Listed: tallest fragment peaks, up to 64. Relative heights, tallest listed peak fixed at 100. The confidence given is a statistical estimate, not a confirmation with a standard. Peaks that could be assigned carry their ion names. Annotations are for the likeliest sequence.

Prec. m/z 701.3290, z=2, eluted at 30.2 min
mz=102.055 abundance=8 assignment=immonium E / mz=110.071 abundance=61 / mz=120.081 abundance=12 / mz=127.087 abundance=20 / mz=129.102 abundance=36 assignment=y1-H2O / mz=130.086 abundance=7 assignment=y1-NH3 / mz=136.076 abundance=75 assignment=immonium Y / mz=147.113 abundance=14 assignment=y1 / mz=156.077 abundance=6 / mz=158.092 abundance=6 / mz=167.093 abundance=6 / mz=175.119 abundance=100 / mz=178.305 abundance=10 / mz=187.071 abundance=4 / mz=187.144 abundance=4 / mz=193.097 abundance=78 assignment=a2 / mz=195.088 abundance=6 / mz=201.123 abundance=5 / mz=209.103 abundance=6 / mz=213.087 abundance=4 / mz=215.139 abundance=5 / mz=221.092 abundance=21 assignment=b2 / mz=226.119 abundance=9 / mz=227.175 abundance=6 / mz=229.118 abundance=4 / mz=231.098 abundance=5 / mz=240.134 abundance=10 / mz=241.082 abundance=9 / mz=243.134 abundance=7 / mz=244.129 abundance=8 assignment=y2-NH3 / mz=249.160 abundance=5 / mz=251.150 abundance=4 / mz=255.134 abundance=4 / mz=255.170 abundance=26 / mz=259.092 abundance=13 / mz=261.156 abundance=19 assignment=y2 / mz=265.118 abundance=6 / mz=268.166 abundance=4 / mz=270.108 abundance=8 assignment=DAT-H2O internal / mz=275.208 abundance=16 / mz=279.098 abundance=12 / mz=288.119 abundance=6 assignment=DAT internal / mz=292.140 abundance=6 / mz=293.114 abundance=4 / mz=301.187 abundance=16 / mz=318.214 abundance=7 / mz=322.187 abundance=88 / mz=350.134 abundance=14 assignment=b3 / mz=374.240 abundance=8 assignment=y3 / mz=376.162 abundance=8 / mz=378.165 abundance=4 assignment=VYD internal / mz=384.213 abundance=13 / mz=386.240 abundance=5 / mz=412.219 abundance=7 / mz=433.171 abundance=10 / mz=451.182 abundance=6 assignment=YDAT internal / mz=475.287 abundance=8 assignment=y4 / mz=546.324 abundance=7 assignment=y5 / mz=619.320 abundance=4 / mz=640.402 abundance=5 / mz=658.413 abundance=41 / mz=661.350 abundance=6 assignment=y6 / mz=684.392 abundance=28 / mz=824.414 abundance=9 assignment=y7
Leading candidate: GYEEVYDATLNK
Conf.: high, 99%
Modified residues: none; Error: -1.8 ppm; Explained intensity: 35%; Protein match: Nidogen (O3P69_001683, A0AAW0V3S5); Position in protein: 566-577; Measured neutral mass: 1400.643 Da

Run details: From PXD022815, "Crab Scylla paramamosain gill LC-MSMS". The sample comes from Scylla paramamosain. Gill proteins extracted with 8 M urea and sonication, cleaned up, separated by SDS-PAGE in five fractions, in-gel trypsin digestion, fractions pooled; C18 nanoLC with 194 min gradient on Orbitrap Fusion Lumos, DDA HCD; MaxQuant LFQ. enzyme=trypsin. The spectra come from Orbitrap Fusion Lumos, and fragmentation was by HCD.